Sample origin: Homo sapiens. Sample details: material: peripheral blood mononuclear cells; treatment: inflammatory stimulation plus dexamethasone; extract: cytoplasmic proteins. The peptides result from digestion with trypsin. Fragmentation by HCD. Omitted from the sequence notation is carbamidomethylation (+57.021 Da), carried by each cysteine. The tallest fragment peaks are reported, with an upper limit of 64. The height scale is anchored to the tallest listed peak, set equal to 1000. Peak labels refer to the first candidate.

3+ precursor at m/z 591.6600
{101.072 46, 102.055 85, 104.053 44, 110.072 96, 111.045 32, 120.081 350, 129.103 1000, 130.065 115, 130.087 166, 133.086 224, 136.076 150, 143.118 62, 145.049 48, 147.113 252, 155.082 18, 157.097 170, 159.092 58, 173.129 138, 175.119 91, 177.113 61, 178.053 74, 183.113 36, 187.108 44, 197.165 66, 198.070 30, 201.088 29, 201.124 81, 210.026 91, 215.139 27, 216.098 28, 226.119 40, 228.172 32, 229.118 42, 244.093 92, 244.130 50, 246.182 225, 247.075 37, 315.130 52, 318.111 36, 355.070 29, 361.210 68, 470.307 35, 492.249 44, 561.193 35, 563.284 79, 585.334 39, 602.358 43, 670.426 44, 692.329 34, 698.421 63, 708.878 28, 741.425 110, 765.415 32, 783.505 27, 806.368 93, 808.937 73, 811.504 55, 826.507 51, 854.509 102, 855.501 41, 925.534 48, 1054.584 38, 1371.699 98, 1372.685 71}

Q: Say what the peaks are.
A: 147.113 -> y(1), 246.182 -> y(2), 361.210 -> y(3), 492.249 -> y(4), 563.284 -> y(5), 692.329 -> y(6), 806.368 -> y(7), 708.878 -> y(12)^2, 765.415 -> y(13)^2, 808.937 -> y(14)^2, 157.097 -> b(2), 244.130 -> b(3), 741.425 -> b(7), 854.509 -> b(8), 130.087 -> y(1)-NH3, 228.172 -> y(2)-H2O, 226.119 -> b(3)-H2O, 129.103 -> a(2), 173.129 -> internal-SI-CO, 183.113 -> internal-SI-H2O, 187.108 -> internal-VS, 201.088 -> internal-EA, 201.124 -> internal-SI, 216.098 -> internal-NE-CO, 229.118 -> internal-DL, 244.093 -> internal-NE, 247.075 -> internal-MD, 315.130 -> internal-NEA, 318.111 -> internal-AMD, 470.307 -> internal-SILR, 102.055 -> immonium E, 104.053 -> immonium M

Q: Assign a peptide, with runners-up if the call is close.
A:
1. GVSILRDLINEAMDVK | almost certain, 99%

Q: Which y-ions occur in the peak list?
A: y1, y2, y3, y4, y5, y6, y7, y12, y13 and y14.

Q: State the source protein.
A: Serine/threonine-protein kinase 4 (STK4, Q13043), residues 286 to 301.

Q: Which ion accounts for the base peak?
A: m/z 129.103 = a(2); the first 2 residues (GV), charge 1+, minus CO.